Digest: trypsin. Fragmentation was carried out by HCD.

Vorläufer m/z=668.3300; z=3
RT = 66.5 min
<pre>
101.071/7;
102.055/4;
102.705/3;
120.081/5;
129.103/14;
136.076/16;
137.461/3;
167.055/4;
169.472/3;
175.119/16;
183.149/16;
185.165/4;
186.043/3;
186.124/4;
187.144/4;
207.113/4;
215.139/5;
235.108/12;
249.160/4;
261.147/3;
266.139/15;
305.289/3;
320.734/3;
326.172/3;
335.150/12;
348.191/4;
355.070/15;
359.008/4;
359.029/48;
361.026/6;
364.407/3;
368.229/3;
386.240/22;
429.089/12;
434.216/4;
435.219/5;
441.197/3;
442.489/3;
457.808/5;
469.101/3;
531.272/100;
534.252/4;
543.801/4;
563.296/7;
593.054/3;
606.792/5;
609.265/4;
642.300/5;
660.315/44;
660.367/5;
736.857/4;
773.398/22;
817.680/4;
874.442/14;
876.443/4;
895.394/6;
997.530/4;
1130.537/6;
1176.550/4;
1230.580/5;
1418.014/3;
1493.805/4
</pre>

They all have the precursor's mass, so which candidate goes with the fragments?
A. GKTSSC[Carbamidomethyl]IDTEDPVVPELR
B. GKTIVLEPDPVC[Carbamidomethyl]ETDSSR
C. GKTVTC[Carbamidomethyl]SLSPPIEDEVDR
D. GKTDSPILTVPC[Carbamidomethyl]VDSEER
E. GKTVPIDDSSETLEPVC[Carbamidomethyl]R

Final answer: E, GKTVPIDDSSETLEPVC[Carbamidomethyl]R.

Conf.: 99%
Assignments:
- 102.06: Imm-E
- 175.12: y1
- 186.12: b2
- 187.14: internal TL-28
- 215.14: internal TL
- 266.14: y4^2+
- 326.17: internal PID
- 335.15: y2
- 368.23: b4-18
- 386.24: b4
- 434.22: y3
- 441.20: internal PIDD
- 531.27: y4
- 606.79: b12-18^2+
- 642.30: y5-18
- 660.32: y5
- 736.86: b14^2+
- 773.40: y6
- 874.44: y7
- 1230.58: b12